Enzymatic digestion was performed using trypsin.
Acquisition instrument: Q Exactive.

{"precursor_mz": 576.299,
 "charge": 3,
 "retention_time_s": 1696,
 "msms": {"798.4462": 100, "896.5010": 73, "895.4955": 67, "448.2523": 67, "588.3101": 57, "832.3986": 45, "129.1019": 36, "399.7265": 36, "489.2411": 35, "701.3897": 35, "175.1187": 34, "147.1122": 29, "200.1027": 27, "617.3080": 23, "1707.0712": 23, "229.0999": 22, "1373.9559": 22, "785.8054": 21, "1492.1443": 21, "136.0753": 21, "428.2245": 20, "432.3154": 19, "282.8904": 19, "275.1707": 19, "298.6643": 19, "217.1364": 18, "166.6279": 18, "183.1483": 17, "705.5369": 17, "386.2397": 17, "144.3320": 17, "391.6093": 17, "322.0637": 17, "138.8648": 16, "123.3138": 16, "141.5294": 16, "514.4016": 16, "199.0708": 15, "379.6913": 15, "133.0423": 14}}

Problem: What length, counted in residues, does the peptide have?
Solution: Length: 16 residues.

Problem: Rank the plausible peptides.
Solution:
- KGTVAC(cam)SQPPLVENAR [99%]

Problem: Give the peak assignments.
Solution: 798.4462 y7 | 896.5010 y8 iso1 | 895.4955 y8 | 448.2523 y8²⁺ | 588.3101 y5 | 832.3986 b8 | 399.7265 y7²⁺ | 489.2411 y4 | 701.3897 y6 | 175.1187 y1 | 617.3080 b6 | 386.2397 b4 | 133.0423 imm C(cam)

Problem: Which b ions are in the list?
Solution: b4, b6 and b8.

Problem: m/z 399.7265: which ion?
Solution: m/z 399.7265 is due to y7²⁺, that is, the last 7 residues (PLVENAR), charge 2+.